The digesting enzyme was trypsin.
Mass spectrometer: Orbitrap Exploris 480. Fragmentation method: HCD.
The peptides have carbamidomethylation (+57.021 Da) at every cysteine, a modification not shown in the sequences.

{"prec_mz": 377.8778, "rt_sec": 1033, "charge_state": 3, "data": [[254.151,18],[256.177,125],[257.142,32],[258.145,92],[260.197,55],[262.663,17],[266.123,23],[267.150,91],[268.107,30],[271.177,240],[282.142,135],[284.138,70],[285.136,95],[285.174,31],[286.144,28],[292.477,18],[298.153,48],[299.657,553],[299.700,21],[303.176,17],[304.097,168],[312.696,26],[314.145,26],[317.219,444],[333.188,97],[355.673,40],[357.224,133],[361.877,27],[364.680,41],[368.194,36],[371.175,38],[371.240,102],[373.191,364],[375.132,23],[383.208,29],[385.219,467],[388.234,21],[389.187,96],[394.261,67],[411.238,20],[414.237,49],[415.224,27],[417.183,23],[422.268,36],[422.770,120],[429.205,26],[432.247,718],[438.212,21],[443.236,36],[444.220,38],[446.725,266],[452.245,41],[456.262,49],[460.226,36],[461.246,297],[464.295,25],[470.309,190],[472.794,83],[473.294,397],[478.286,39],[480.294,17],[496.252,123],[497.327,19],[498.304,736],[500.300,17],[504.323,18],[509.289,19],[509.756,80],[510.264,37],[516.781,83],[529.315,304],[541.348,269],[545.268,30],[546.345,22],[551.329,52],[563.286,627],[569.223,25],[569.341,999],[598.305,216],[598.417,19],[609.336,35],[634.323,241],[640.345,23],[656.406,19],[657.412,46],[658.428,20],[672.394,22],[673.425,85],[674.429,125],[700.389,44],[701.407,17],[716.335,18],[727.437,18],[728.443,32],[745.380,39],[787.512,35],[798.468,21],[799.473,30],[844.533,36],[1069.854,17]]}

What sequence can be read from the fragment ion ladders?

The precursor is at m/z 377.8778, its charge is 3+, and its neutral mass is 1130.612 Da.

y-ion series, C-terminus onward, starting at 19.018 (water plus a proton):
y2 260.197: +241.179 = a gap that could be K + L/I
y3 317.219: +57.022 = G
y4 432.247: +115.028 = D
y5 563.286: +131.039 = M
y6 634.323: +71.037 = A
Remainder from the last y ion to MH+: 497.30 = residues not identified by this step

In the b series, reading runs from the N-terminus and begins at a proton (1.007):
b2 256.177: +255.170 = a gap that could be R + V
b3 385.219: +129.042 = E
b4 498.304: +113.085 = L/I
b5 569.341: +71.037 = A

That gives <255.170>ELAMDG<241.179>; these steps do not settle the rest. Any L could be I.

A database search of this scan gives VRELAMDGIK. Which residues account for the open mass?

Gap 255.170 -> VR (255.170)
Gap 241.179 -> IK (241.179)
Total: 1130.612 Da calculated, 1130.612 Da from the precursor.

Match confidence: very strong
Peak annotations:
256.18: b2
260.20: y2
285.17: b5²⁺
304.10: internal-MDG
317.22: y3
357.22: a3
368.19: b3-NH3
375.13: internal-AMDG
385.22: b3
414.24: y4-H2O
417.18: internal-MDGI
432.25: y4
470.31: a4
480.29: b4-H2O
498.30: b4
516.78: y9²⁺
541.35: a5
551.33: b5-H2O
563.29: y5
569.34: b5
634.32: y6
Apparently also in the isolation window: EIFFHQSAR/3 at m/z 378.86, with y3 333.19, y4 461.25, y5 598.31, y6 745.38